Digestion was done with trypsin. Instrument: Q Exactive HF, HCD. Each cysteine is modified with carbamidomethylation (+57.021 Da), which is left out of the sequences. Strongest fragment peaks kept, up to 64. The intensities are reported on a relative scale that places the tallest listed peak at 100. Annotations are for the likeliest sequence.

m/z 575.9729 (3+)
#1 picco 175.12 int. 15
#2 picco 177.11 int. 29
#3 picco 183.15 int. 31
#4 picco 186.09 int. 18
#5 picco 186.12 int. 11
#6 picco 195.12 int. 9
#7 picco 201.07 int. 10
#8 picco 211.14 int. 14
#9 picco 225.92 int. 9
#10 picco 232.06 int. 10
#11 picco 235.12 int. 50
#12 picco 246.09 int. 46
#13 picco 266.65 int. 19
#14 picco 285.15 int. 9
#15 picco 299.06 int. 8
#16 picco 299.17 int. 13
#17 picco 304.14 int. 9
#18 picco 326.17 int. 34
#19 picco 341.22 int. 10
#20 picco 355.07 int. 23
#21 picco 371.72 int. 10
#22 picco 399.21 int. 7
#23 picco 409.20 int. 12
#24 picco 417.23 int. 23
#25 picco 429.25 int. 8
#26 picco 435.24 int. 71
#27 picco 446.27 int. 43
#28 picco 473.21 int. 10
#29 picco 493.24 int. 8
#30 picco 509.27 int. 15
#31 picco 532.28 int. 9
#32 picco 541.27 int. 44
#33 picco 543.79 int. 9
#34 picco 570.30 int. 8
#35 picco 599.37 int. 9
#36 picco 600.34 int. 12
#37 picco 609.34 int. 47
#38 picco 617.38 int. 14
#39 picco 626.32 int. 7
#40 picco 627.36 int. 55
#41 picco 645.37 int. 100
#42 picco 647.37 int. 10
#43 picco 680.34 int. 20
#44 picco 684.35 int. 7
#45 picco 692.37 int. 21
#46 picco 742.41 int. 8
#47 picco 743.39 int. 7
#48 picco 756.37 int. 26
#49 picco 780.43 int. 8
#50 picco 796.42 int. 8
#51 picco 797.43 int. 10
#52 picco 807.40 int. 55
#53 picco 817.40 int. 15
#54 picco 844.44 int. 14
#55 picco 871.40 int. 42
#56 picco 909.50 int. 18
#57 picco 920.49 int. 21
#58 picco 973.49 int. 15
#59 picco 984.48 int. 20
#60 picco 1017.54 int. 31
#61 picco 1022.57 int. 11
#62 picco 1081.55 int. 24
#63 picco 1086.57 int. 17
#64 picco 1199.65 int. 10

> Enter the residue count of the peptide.
A total of 15 residues.

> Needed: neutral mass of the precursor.
Subtract 1.00728 from the m/z and multiply the result by 3: 1724.897 Da.

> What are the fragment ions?
- 175.12: y1
- 446.27: y4
- 609.34: y5
- 756.37: y6
- 871.40: y7
- 984.48: y8
- 1081.55: y9
- 541.27: y9²⁺
- 235.12: b2
- 435.24: b4
- 266.65: b5²⁺
- 645.37: b6
- 371.72: b7²⁺
- 186.12: y3-H2O²⁺
- 429.25: y4-NH3
- 692.37: y6-CH4SO
- 807.40: y7-CH4SO
- 920.49: y8-CH4SO
- 1017.54: y9-CH4SO
- 509.27: y9-CH4SO²⁺
- 304.14: b3-H2O
- 417.23: b4-H2O
- 627.36: b6-H2O
- 617.38: a6
- 570.30: precursor-NH3³⁺
- 183.15: int IP-CO
- 211.14: int IP
- 326.17: int PLD
- 473.21: int PLDM[Oxidation]

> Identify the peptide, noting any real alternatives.
HPSIPLPLDM[Oxidation]YGTLR - 99%
Another precursor seems to contribute: MNVGQILETHLGM[Oxidation]AAK, 3+, precursor 576.97. Ions: b2 246.09, y5 493.24, y7 743.39, y8 844.44, y10 1086.57, y11 1199.65